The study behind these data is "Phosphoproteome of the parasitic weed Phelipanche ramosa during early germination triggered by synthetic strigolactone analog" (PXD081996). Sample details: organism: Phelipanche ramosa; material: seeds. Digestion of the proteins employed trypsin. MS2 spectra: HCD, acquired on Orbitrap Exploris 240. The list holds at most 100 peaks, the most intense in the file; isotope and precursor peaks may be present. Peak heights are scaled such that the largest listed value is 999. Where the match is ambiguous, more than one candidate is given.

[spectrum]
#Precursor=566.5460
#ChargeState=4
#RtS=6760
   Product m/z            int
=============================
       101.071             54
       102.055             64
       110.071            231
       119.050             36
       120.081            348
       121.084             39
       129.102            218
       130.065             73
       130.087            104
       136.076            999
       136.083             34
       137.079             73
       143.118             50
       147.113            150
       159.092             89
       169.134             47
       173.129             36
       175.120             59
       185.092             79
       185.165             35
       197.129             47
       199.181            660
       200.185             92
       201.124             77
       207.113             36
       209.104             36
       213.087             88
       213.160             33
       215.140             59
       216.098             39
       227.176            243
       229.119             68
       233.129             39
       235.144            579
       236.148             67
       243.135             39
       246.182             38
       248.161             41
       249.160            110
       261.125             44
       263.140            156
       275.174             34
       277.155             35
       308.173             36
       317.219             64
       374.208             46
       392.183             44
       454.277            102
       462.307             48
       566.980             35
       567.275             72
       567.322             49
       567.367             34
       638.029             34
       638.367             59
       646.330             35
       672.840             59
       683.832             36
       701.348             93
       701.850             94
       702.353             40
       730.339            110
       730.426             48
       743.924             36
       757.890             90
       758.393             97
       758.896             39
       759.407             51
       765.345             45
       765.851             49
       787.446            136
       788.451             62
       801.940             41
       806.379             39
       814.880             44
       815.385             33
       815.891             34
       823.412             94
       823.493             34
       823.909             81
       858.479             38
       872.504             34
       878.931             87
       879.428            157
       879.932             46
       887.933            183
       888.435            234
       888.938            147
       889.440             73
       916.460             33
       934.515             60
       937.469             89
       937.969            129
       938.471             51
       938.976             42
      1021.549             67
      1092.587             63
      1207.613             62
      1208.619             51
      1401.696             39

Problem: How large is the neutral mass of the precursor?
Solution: By the relation M = (m/z − 1.00728) × 4, M is 2262.155 Da.

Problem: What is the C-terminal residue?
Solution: Residue: lysine (K).

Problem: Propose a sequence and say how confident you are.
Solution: LVYIEMLGHDASFGYIHAVK
Certainty: secure

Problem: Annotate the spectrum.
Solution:
ion	m/z
y(1)	147.113
y(2)	246.182
y(3)	317.219
y(4)	454.277
y(6)	730.426
y(7)	787.446
y(8)	934.515
y(9)	1021.549
y(10)	1092.587
y(11)	1207.613
y(12)^2+	672.840
y(13)	1401.696
y(13)^2+	701.348
y(14)^2+	757.890
y(15)^2+	823.412
y(16)^2+	887.933
b(2)	213.160
y(1)-H2O	129.102
y(1)-NH3	130.087
y(16)-H2O^2+	878.931
y(16)-NH3^2+	879.428
a(2)	185.165
int(LGH)	308.173
imm. E	102.055
imm. H	110.071
imm. F	120.081
imm. Y	136.076
imm. F isotope	121.084
imm. Y isotope	137.079
y(13)^2+ isotope	701.850
y(13)^2+ 2nd isotope	702.353
y(14)^2+ isotope	758.393
y(14)^2+ 2nd isotope	758.896
y(7) isotope	788.451
y(15)^2+ isotope	823.909
y(16)-NH3^2+ isotope	879.932
y(16)^2+ isotope	888.435
y(16)^2+ 2nd isotope	888.938
y(16)^2+ 3rd isotope	889.440
y(11) isotope	1208.619

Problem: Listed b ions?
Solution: b2.